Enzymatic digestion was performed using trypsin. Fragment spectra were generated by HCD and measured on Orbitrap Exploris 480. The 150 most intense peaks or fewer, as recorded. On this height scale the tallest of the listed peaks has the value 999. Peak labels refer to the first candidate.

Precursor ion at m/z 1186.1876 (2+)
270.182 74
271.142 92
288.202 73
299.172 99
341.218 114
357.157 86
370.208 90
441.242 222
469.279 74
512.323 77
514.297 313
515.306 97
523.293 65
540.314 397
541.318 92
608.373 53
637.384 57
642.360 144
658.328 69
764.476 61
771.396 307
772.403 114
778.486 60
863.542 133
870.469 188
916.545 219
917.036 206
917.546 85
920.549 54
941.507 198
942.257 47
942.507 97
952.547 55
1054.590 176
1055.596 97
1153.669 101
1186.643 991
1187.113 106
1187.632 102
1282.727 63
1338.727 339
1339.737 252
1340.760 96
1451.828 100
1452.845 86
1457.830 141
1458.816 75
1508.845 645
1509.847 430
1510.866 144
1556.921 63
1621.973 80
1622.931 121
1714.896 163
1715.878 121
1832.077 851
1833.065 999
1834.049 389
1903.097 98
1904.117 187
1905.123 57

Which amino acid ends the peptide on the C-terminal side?
Arginine [R].

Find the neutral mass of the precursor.
2370.361 Da [(m/z − 1.00728) × 2].

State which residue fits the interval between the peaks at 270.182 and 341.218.
Measured gap 71.036 versus residue mass 71.037: a match to alanine (A).

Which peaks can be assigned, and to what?
288.202 = y2+ +LR, 514.297 = y4+ +PE, 642.360 = y5+ +Q, 771.396 = y6+ +E, 870.469 = y7+ +V, 941.507 = y8+ +A, 1054.590 = y9+ +L, 1153.669 = y10+ +V, 1338.727 = y12+ +GQ, 1451.828 = y13+ +L, 1508.845 = y14+ +G, 1832.077 = y17+ +PLL, 916.545 = y17++, 1903.097 = y18+ +A, 270.182 = b3+ +VAV, 341.218 = b4+ +A, 469.279 = b5+ +Q, 540.314 = b6+ +A, 863.542 = b9+ +PLL, 920.549 = b10+ +G, 523.293 = b6-NH3+, 512.323 = a6+, 271.142 = internal AQA, 299.172 = internal VAQ, 370.208 = internal AVAQ, 541.318 = b6+ isotope, 772.403 = y6+ isotope, 942.507 = y8+ isotope, 1055.596 = y9+ isotope, 1339.737 = y12+ isotope, 1509.847 = y14+ isotope, 1833.065 = y17+ isotope

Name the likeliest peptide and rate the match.
VAVAQAPLLGLGQVLAVEQPELR
Probability correct: 99%